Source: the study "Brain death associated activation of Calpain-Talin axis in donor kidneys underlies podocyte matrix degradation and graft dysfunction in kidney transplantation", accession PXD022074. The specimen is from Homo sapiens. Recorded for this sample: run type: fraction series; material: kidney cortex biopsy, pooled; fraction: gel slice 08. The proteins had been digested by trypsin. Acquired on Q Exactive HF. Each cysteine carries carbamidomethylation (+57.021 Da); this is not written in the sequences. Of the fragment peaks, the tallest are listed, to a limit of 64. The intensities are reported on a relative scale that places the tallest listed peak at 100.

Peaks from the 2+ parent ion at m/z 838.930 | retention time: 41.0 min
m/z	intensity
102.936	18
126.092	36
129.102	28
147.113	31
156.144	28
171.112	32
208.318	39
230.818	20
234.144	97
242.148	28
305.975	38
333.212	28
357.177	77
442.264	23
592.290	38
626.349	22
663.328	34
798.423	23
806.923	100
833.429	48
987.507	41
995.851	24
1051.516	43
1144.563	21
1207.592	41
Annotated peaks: y1 147.113; y2 234.144; y3 333.212; y6 592.290; y7 663.328; y9 833.429; y11 1051.516; y13 1207.592; b1 171.112; b2 242.148; b3 357.177; b6 626.349; y1-H2O 129.102; y11-CH4SO 987.507; p-CH4SO++ 806.923
Top candidate: (+42.01)-KADIGVAM(+15.99)GIAGSDVSK - 90%
Mods: acetylation on the N-terminus and oxidation on M8 | Monoisotopic mass: 1675.8451 Da | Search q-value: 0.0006 | Observed mass: 1675.845 Da | Residues whose order the peaks leave open: G5-V6, A7-M8, G9-I10, G12-D14